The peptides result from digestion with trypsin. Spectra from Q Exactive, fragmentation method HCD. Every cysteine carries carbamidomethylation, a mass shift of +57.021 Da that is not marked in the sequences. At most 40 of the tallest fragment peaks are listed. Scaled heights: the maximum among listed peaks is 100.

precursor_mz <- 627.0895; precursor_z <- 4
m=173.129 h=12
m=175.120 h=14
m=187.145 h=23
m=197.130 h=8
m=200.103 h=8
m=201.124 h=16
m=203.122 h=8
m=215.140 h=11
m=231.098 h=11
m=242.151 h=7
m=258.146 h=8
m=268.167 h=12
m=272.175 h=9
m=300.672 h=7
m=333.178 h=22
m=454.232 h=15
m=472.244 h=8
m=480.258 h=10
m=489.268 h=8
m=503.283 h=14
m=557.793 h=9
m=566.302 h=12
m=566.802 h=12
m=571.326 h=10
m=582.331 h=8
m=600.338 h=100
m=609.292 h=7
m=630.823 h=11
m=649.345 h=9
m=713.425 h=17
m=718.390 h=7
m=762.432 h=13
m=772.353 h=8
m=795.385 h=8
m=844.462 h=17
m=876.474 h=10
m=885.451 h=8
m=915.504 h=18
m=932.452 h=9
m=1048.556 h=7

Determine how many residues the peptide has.
Residues: 24.

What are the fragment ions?
m/z 333.178: y3+
m/z 503.283: y5+
m/z 600.338: y6+
m/z 300.672: y6++
m/z 713.425: y7+
m/z 844.462: y8+
m/z 915.504: y9+
m/z 242.151: b2+
m/z 649.345: b6+
m/z 762.432: b7+
m/z 876.474: b8+
m/z 489.268: b9++
m/z 1048.556: b10+
m/z 258.146: y2-H2O+
m/z 582.331: y6-H2O+
m/z 480.258: b9-H2O++
m/z 566.302: b11-H2O++
m/z 566.802: b11-NH3++
m/z 630.823: b12-H2O++
m/z 200.103: AQ internal
m/z 231.098: TE internal
m/z 268.167: LPG internal
m/z 454.232: PGIGE internal

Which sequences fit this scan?
LQGHVNINTATEAQLAMLPGIGEK (confidence 0.99)

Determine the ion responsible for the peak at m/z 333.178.
The signal at m/z 333.178 corresponds to y3+, namely the last 3 residues (GEK), charge 1+.

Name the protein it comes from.
Helix-hairpin-helix domain-containing protein (kustc0678, Q1PW28, Kuenenia stuttgartiensis), residues 35 to 58; it is shared, with other genes numbering 2.

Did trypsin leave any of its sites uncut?
The peptide contains none.

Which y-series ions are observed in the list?
y3, y5, y6, y7, y8 and y9.